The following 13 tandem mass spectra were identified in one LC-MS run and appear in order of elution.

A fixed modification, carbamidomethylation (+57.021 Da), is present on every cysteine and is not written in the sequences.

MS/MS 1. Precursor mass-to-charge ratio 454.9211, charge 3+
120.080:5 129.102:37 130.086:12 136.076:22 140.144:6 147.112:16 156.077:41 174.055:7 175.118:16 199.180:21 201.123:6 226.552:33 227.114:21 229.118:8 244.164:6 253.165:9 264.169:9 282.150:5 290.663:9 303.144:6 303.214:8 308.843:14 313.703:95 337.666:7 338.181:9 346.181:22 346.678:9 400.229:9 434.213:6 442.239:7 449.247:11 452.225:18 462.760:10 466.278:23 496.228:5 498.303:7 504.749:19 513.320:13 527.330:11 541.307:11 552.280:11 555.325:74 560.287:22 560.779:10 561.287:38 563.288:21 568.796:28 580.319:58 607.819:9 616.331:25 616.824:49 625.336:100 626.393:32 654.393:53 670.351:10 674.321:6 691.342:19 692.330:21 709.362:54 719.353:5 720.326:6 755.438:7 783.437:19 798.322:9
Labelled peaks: {"147.112": "y1", "303.214": "y2", "466.278": "y3", "580.319": "y4", "290.663": "y4(2+)", "709.362": "y5", "568.796": "y9(2+)", "625.336": "y10(2+)", "498.303": "b4", "555.325": "b5", "654.393": "b6", "783.437": "b7", "449.247": "b8(2+)", "129.102": "y1-H2O", "130.086": "y1-NH3", "563.288": "y4-NH3", "282.150": "y4-NH3(2+)", "692.330": "y5-NH3", "346.181": "y5-H2O(2+)", "616.331": "y10-H2O(2+)", "616.824": "y10-NH3(2+)", "199.180": "a2", "527.330": "a5", "755.438": "a7", "201.123": "int. VE-CO", "229.118": "int. VE", "434.213": "int. NYR", "442.239": "int. IRDG", "136.076": "immonium Y"}
Matches:
1. IIRDGVENYRK | 0.99
Bond coverage: 9 of 10; Order not fixed by the main ion series: R3-D4

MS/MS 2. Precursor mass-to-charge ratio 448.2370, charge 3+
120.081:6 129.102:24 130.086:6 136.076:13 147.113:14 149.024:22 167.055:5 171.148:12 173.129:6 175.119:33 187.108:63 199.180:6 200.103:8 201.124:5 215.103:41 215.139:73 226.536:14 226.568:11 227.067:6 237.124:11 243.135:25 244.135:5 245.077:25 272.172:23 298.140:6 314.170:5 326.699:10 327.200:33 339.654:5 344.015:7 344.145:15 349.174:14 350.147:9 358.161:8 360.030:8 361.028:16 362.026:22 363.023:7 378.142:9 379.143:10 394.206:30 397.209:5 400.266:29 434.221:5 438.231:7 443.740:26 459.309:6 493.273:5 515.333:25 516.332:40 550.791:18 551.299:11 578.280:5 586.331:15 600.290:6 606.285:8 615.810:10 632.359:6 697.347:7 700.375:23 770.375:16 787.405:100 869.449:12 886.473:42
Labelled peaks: {"175.119": "y1", "272.172": "y2", "400.266": "y3", "586.331": "y5", "700.375": "y6", "787.405": "y7", "394.206": "y7(2+)", "886.473": "y8", "443.740": "y8(2+)", "493.273": "y9(2+)", "550.791": "y10(2+)", "243.135": "b2", "358.161": "b3", "770.375": "y7-NH3", "869.449": "y8-NH3", "215.139": "a2", "187.108": "int. VS", "215.103": "int. DV", "227.067": "int. ED-H2O", "245.077": "int. ED", "314.170": "int. DVV", "344.145": "int. EDV"}
Matches:
1. LEDVVSNADKPR | 0.99
Bond coverage: 9 of 11; Order not fixed by the main ion series: L1-E2, A8-D9

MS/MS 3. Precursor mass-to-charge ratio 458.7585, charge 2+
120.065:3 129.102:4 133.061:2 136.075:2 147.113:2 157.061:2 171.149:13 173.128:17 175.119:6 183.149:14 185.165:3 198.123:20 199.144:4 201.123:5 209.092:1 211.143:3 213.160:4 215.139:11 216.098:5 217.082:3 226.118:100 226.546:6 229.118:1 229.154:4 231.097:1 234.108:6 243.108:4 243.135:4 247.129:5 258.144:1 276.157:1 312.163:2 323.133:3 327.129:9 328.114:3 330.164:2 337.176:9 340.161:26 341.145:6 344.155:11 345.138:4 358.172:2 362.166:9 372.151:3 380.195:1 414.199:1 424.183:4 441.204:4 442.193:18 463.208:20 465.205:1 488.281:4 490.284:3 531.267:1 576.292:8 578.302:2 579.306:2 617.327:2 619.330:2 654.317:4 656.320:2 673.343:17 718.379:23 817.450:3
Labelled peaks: {"175.119": "y1", "488.281": "y4", "617.327": "y5", "718.379": "y6", "817.450": "y7", "199.144": "b2", "171.149": "a2"}
Matches:
1. VVTEALER | 0.90
Bond coverage: 5 of 7; Order not fixed by the main ion series: A5-E7

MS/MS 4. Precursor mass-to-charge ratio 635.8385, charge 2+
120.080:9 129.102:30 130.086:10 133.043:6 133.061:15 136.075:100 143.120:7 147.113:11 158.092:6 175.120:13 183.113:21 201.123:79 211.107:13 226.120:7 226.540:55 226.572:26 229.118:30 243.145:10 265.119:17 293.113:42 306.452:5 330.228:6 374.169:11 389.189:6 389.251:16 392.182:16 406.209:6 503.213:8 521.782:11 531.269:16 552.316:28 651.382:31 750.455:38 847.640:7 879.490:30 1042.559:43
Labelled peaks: {"147.113": "y1", "389.251": "y3", "552.316": "y4", "651.382": "y5", "750.455": "y6", "879.490": "y7", "1042.559": "y8", "521.782": "y8(2+)", "229.118": "b2", "392.182": "b3", "129.102": "y1-H2O", "130.086": "y1-NH3", "211.107": "b2-H2O", "374.169": "b3-H2O", "503.213": "b4-H2O", "201.123": "a2", "243.145": "int. NK", "265.119": "int. YE-CO", "293.113": "int. YE", "406.209": "int. YNK", "136.075": "immonium Y"}
Matches:
1. EVYEVVYNKK | 0.99
Bond coverage: 7 of 9; Order not fixed by the main ion series: E1-V2, N8-K9

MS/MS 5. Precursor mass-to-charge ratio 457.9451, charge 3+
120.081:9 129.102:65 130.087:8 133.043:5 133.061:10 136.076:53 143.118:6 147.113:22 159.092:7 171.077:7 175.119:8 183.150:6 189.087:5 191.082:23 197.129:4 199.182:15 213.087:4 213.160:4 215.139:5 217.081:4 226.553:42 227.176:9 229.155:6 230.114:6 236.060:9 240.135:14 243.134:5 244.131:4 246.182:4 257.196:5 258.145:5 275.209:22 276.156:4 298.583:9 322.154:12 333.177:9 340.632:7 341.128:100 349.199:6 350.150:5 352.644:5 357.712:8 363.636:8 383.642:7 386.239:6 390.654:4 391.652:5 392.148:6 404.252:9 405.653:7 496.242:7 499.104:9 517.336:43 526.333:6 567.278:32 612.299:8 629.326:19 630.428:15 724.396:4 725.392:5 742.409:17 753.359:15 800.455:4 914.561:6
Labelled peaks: {"147.113": "y1", "275.209": "y2", "404.252": "y3", "517.336": "y4", "914.561": "y8", "217.081": "b2", "258.145": "b5(2+)", "629.326": "b6", "742.409": "b7", "129.102": "y1-H2O", "130.087": "y1-NH3", "257.196": "y2-H2O", "386.239": "y3-H2O", "612.299": "b6-NH3", "724.396": "b7-H2O", "725.392": "b7-NH3", "189.087": "a2"}
Matches:
1. TDKIGNLILEKK | 0.99
Bond coverage: 9 of 11; Order not fixed by the main ion series: T1-D2, K3-I4
Apparently also in the isolation window: YWAYGEK/2 at m/z 458.71, with y2 276.156, y3 333.177, b2 350.150, y4 496.242, y5 567.278, y6 753.359

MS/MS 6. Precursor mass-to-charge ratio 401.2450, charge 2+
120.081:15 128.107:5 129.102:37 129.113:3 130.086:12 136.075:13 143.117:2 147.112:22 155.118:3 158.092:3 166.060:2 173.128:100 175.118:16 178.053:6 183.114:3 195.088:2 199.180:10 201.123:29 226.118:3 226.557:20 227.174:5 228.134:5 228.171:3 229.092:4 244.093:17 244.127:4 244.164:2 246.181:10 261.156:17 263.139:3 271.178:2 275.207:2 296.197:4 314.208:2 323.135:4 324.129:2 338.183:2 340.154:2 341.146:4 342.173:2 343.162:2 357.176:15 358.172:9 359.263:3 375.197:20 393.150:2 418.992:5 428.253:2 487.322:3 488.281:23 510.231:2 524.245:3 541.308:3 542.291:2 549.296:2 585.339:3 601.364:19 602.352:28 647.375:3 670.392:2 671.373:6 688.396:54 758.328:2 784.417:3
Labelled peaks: {"147.112": "y1", "261.156": "y2", "375.197": "y3", "488.281": "y4", "601.364": "y5", "688.396": "y6", "201.123": "b2", "314.208": "b3", "129.102": "y1-H2O", "130.086": "y1-NH3", "244.127": "y2-NH3", "358.172": "y3-NH3", "670.392": "y6-H2O", "671.373": "y6-NH3", "183.114": "b2-H2O", "296.197": "b3-H2O", "173.128": "a2", "199.180": "int. LL-CO", "227.174": "int. LL", "228.134": "int. LN", "229.092": "int. NN", "342.173": "int. LNN"}
Matches:
1. ISLLNNK | 0.99
Bond coverage: 6 of 6; Order not fixed by the main ion series: none

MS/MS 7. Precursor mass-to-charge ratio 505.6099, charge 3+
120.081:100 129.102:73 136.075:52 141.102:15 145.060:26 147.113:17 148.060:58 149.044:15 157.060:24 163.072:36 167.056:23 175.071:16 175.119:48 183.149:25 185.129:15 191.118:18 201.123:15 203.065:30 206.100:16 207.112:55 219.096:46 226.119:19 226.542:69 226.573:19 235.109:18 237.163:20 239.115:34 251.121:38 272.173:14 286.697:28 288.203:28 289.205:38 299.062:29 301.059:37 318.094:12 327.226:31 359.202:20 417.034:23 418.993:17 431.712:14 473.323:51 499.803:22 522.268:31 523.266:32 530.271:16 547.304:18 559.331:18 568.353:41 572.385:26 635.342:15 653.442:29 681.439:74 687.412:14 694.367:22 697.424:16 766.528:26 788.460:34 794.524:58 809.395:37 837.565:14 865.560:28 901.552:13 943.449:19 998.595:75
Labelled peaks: {"175.119": "y1", "473.323": "y4", "237.163": "y4(2+)", "572.385": "y5", "286.697": "y5(2+)", "687.412": "y6", "788.460": "y7", "901.552": "y8", "998.595": "y9", "499.803": "y9(2+)", "559.331": "y10-H2O(2+)", "251.121": "a2", "120.081": "immonium F"}
Matches:
1. MFTHPLTDVGIKR | 0.99
Bond coverage: 7 of 12; Order not fixed by the main ion series: M1-H4, G10-K12

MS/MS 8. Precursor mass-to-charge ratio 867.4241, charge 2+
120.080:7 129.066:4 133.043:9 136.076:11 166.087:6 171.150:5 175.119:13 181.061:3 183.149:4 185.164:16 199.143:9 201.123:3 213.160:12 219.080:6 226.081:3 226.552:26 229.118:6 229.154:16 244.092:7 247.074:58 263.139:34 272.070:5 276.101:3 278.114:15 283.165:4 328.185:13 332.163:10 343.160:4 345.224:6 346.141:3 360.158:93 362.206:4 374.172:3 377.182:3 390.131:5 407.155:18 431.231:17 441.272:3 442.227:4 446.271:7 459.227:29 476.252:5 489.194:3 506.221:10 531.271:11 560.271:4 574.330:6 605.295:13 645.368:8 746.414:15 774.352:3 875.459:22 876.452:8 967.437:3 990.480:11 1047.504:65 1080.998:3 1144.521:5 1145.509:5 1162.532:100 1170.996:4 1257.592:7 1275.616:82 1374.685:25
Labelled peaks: {"175.119": "y1", "345.224": "y3", "446.271": "y4", "574.330": "y5", "645.368": "y6", "746.414": "y7", "875.459": "y8", "990.480": "y9", "1047.504": "y10", "1162.532": "y11", "1275.616": "y12", "1374.685": "y13", "247.074": "b2", "360.158": "b3", "459.227": "b4", "1144.521": "y11-H2O", "1145.509": "y11-NH3", "219.080": "a2", "332.163": "a3", "431.231": "a4", "185.164": "int. IV-CO", "201.123": "int. DI-CO", "213.160": "int. IV", "229.118": "int. DI", "328.185": "int. DIV", "441.272": "int. DIVI"}
Matches:
1. MDIVIDGDETAQTGIR | 0.99
Bond coverage: 13 of 15; Order not fixed by the main ion series: M1-D2, G14-I15

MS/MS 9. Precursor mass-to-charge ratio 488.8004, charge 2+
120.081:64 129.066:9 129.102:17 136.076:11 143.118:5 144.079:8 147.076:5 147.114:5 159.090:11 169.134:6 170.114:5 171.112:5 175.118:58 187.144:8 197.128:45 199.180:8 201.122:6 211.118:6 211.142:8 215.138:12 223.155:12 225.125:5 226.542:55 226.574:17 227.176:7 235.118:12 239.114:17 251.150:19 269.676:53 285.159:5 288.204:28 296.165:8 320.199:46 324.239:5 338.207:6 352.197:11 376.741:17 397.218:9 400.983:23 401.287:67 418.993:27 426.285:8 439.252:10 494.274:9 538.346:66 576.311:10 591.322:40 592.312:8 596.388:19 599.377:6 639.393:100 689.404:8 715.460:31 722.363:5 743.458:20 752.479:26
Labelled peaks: {"175.118": "y1", "288.204": "y2", "401.287": "y3", "538.346": "y4", "269.676": "y4(2+)", "639.393": "y5", "320.199": "y5(2+)", "752.479": "y6", "376.741": "y6(2+)", "225.125": "b2", "338.207": "b3", "439.252": "b4", "576.311": "b5", "689.404": "b6", "197.128": "a2", "187.144": "int. IT-CO", "199.180": "int. II-CO", "211.118": "int. TH-CO", "215.138": "int. IT", "223.155": "int. HL-CO", "227.176": "int. II", "239.114": "int. TH", "251.150": "int. HL", "352.197": "int. ITH"}
Matches:
1. [-17.0265]-QIITHLIR | 0.99
Bond coverage: 6 of 7; Order not fixed by the main ion series: Q1-I2

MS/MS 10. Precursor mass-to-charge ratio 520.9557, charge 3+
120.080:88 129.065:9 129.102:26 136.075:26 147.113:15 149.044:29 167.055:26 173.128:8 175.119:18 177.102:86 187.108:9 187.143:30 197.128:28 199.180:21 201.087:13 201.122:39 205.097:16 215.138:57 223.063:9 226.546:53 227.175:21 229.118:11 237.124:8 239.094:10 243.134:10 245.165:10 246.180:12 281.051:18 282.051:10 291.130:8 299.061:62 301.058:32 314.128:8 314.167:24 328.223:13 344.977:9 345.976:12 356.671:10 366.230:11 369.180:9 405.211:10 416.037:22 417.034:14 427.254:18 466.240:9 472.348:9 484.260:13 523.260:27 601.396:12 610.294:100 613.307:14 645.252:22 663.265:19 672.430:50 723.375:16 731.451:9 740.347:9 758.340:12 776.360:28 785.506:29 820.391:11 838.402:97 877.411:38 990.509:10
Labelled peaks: {"147.113": "y1", "246.180": "y2", "472.348": "y4", "601.396": "y5", "672.430": "y6", "785.506": "y7", "663.265": "b5", "776.360": "b6", "129.102": "y1-H2O", "369.180": "b3-H2O", "645.252": "b5-H2O", "758.340": "b6-H2O"}
Matches:
1. EKEM[+15.9949]EIIAELIVK | 0.90
Bond coverage: 7 of 12; Order not fixed by the main ion series: E1-E5

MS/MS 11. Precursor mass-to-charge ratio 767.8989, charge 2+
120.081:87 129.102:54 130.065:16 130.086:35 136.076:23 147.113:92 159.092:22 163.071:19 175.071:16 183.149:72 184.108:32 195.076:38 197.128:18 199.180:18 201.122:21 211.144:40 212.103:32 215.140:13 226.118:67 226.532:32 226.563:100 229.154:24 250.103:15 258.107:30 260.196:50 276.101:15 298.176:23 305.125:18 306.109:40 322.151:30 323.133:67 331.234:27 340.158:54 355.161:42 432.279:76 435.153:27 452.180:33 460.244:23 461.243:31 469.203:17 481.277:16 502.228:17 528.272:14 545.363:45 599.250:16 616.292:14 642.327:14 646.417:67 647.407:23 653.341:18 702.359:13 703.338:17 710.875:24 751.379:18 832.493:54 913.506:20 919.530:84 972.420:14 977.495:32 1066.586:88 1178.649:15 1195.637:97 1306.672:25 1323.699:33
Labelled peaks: {"147.113": "y1", "260.196": "y2", "331.234": "y3", "432.279": "y4", "545.363": "y5", "646.417": "y6", "832.493": "y7", "919.530": "y8", "1066.586": "y9", "1195.637": "y10", "1323.699": "y11", "710.875": "y12(2+)", "212.103": "b2", "340.158": "b3", "469.203": "b4", "129.102": "y1-H2O", "130.086": "y1-NH3", "1306.672": "y11-NH3", "653.341": "y11-H2O(2+)", "702.359": "y12-NH3(2+)", "195.076": "b2-NH3", "322.151": "b3-H2O", "323.133": "b3-NH3", "452.180": "b4-NH3", "599.250": "b5-NH3", "972.420": "b8-H2O", "184.108": "a2", "197.128": "int. TI-H2O", "215.140": "int. TI", "226.118": "int. PQ", "258.107": "int. QE", "355.161": "int. PQE", "502.228": "int. PQEF", "120.081": "immonium F", "159.092": "immonium W"}
Matches:
1. NPQEFSWTITAIK | 0.99
Bond coverage: 12 of 12; Order not fixed by the main ion series: none

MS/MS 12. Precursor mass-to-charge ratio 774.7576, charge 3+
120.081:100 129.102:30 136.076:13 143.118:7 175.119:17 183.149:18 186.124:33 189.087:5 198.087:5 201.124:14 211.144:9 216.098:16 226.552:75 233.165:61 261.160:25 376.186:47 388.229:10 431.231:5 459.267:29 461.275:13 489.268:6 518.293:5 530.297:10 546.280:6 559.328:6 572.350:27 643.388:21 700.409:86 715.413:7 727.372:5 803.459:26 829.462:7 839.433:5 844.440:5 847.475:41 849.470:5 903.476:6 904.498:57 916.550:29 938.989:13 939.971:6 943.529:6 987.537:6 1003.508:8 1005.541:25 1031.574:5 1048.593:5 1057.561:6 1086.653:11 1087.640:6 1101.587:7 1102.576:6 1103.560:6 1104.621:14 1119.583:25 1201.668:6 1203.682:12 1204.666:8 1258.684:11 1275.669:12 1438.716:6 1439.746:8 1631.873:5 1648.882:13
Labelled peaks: {"175.119": "y1", "388.229": "y3", "459.267": "y4", "572.350": "y5", "643.388": "y6", "700.409": "y7", "847.475": "y8", "904.498": "y9", "1005.541": "y10", "1119.583": "y11", "1275.669": "y13", "1648.882": "y16", "1031.574": "y20(2+)", "261.160": "b2", "376.186": "b3", "489.268": "b4", "1104.621": "b10", "1203.682": "b11", "987.537": "y10-H2O", "1101.587": "y11-H2O", "1102.576": "y11-NH3", "1631.873": "y16-NH3", "233.165": "a2", "461.275": "a4", "183.149": "int. PI-CO", "186.124": "int. GK", "198.087": "int. NT-H2O", "211.144": "int. PI", "216.098": "int. NT", "431.231": "int. PIYG", "530.297": "int. PIYGV", "120.081": "immonium F", "136.076": "immonium Y"}
Matches:
1. FLDIGKPIYGVNTGFGALANVR | 0.99
Bond coverage: 16 of 21; Order not fixed by the main ion series: F1-L2, G5-K6, P7-Y9, N20-V21
Apparently also in the isolation window: STTGDGLITALETIR/2 at m/z 774.42, with b2 189.087, y4 518.293, y7 803.459, y8 916.550, y10 1086.653, y11 1201.668

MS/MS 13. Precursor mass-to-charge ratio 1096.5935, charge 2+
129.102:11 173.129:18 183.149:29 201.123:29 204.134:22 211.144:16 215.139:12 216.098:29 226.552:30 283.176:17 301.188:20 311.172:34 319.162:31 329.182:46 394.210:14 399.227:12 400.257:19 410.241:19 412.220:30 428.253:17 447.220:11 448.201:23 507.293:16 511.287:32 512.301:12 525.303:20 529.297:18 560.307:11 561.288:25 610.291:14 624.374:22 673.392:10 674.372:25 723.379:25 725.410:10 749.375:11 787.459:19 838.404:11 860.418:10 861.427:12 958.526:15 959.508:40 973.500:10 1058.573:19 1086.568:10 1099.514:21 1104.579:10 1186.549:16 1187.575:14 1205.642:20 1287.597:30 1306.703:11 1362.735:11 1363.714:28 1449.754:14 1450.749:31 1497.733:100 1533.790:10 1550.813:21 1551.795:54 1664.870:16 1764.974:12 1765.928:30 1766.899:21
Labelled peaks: {"204.134": "y2", "447.220": "y4", "560.307": "y5", "673.392": "y6", "958.526": "y9", "1362.735": "y13", "1449.754": "y14", "1550.813": "y15", "216.098": "b3", "329.182": "b4", "428.253": "b5", "529.297": "b6", "129.102": "y1-H2O", "1533.790": "y15-NH3", "311.172": "b4-H2O", "410.241": "b5-H2O", "511.287": "b6-H2O", "624.374": "b7-H2O", "725.410": "b8-H2O", "301.188": "a4", "400.257": "a5", "399.227": "int. GDIL"}
Matches:
1. GGTLVTITSGTFVGDILIENGK | 0.99
Bond coverage: 12 of 21; Order not fixed by the main ion series: G1-T3, G10-V13, G14-I16, E19-N20, G21-K22

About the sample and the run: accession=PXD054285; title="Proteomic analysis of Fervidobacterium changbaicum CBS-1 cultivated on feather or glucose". The origin of the sample is Fervidobacterium changbaicum. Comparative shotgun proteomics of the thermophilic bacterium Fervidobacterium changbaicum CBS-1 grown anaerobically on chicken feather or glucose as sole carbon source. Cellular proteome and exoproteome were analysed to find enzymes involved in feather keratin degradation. The sample: strain: CBS-1; genome: CP026721. Cleavage enzyme: trypsin. The peptides were measured on Orbitrap Exploris 480.